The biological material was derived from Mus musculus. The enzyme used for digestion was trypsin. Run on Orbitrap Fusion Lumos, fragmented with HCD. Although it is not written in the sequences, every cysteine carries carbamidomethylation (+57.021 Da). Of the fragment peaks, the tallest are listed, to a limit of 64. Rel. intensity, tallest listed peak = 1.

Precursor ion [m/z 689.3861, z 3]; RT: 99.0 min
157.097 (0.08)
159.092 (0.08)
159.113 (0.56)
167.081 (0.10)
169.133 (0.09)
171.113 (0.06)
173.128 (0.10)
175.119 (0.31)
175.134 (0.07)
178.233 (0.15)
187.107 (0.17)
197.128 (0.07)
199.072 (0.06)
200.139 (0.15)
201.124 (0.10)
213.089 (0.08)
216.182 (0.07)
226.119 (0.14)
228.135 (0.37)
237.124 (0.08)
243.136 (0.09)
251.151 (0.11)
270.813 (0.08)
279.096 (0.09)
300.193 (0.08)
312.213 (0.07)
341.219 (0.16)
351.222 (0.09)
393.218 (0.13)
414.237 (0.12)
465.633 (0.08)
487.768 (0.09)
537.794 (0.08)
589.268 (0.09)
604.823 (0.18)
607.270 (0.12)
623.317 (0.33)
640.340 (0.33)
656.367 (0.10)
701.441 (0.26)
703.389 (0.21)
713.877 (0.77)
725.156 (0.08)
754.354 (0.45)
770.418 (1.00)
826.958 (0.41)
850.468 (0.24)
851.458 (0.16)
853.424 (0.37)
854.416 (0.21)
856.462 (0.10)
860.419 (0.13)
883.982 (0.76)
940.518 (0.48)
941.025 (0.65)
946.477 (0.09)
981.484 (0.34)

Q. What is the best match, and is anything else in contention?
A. SVINLLFAAYTGDVSALRR
Estimated confidence: secure, 99%

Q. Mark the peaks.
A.
159.113 a2
175.119 y1
187.107 b2
200.139 int(IN-28)
228.135 int(IN)
300.193 b3
341.219 int(INL)
351.222 y6^2
414.237 b4
487.768 y9^2
604.823 y11^2
640.340 y12^2
701.441 y6
713.877 y13^2
770.418 y14^2
826.958 y15^2
856.462 y8-17
883.982 y16^2
940.518 y17^2
941.025 y17^2 13C
Looks chimeric with: YTSALTYDAVQVMTEAFR, charge 3, m/z 689.34; its peaks: y5 623.317, y6 754.354, y7 853.424, y8 981.484